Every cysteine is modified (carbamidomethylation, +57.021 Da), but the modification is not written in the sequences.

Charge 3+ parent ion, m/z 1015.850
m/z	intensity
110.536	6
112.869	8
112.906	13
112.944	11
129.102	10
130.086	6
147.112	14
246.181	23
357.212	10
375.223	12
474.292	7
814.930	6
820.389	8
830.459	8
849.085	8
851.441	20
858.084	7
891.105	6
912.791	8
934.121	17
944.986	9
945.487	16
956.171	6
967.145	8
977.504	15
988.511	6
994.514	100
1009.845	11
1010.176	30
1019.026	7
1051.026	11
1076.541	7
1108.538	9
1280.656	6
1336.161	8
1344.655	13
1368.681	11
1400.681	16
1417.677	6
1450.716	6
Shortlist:
  DRVALSNM(+15.99)NVIDRKPYPDDENLVEVK: 90%
Elemental formula: C130H213N37O45S | Theoretical neutral mass: 3044.5237 Da | Matched intensity: 72% | Bonds covered: 10 of 25 | Observed mass: 3044.528 Da | Order not shown by the fragments: R2-D12, R13-K14, P15-Y16, P17-D18, E20-L22
Fragment annotation: 147.112 y1 | 246.181 y2 | 375.223 y3 | 474.292 y4 | 830.459 y7 | 945.487 y8 | 1417.677 y12 | 851.441 y14 2+ | 977.504 y25 3+ | 1344.655 b12 | 814.930 b14 2+ | 944.986 b16 2+ | 1051.026 b18 2+ | 1108.538 b19 2+ | 1336.161 b23 2+ | 1400.681 b24 2+ | 129.102 y1-H2O | 130.086 y1-NH3 | 357.212 y3-H2O | 1280.656 b12-CH4SO | 994.514 prec-CH4SO 3+ | 1009.845 prec-H2O 3+ | 1010.176 prec-NH3 3+

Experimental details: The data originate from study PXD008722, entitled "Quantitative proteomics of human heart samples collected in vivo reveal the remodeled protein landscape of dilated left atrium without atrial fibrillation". The sample was sourced from Homo sapiens. The sample: material: right atrium biopsy; clinical group: mitral valve regurgitation; fraction: 11. Digestion: trypsin. Acquisition: HCD on Q Exactive.